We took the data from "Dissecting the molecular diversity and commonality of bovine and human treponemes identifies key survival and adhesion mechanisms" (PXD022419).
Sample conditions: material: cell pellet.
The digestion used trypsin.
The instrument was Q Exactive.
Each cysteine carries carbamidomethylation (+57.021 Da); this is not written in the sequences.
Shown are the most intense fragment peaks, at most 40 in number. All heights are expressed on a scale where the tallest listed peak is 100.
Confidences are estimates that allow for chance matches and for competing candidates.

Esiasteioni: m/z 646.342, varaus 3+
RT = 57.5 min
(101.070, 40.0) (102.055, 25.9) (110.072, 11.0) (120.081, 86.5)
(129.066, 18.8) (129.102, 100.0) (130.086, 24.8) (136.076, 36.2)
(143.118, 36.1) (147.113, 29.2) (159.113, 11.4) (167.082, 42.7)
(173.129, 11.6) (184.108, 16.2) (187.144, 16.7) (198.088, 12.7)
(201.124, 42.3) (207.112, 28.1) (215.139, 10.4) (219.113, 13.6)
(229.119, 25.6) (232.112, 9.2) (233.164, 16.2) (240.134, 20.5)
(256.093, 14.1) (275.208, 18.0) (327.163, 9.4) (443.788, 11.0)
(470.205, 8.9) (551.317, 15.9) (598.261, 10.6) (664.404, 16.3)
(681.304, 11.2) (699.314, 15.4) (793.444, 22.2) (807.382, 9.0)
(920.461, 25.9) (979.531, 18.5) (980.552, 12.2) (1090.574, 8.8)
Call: QMVEQTLQSVELFEKK
Est. probability: 90%
Molecular formula: C85H141N21O28S | Matched intensity: 47% | Cleavages seen: 5 of 15 | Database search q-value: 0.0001 | Source protein: ABC transporter ATP-binding protein (FUT82_14155, A0A7H8VSK8) | Position in protein: 106-121
Peak annotations:
mz,ion
101.070,a1
102.055,imm E
120.081,imm F
129.102,y1-H2O
130.086,y1-NH3
147.113,y1
232.112,a2
275.208,y2
470.205,b4-H2O
551.317,y4
598.261,b5-H2O
664.404,y5
699.314,b6-H2O
793.444,y6
1090.574,y9-NH3